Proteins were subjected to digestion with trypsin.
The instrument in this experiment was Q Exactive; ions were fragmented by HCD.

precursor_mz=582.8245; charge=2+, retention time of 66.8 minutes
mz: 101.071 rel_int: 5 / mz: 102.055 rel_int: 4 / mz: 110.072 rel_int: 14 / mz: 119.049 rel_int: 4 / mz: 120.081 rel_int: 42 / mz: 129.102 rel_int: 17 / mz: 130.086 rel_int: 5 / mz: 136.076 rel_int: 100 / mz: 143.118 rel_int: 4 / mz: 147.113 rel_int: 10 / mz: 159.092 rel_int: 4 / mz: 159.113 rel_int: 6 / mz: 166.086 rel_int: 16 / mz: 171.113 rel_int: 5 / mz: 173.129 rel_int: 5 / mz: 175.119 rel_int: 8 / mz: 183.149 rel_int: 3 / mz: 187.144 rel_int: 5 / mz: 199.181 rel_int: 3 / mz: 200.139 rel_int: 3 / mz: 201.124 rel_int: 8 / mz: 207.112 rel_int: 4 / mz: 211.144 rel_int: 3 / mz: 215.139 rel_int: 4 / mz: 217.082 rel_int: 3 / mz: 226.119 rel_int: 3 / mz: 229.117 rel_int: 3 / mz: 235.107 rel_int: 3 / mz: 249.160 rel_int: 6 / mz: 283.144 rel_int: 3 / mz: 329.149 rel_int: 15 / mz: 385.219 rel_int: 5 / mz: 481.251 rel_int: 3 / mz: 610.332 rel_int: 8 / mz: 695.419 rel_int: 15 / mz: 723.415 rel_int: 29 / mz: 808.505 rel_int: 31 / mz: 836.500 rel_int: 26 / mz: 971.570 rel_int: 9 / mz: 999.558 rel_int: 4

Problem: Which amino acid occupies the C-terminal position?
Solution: F = phenylalanine.

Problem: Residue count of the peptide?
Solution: It has 10 residues.

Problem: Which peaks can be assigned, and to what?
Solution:
120.081: immonium F
136.076: immonium Y
143.118: internal-GI-28
166.086: y1
171.113: internal-GI
201.124: a2
226.119: internal-PAG
229.117: b2
329.149: y2
385.219: b3
610.332: b6
695.419: a7
723.415: b7
808.505: a8
836.500: b8
971.570: a9
999.558: b9

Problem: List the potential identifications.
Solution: IDRPAGIIYF
Probability correct: 0.99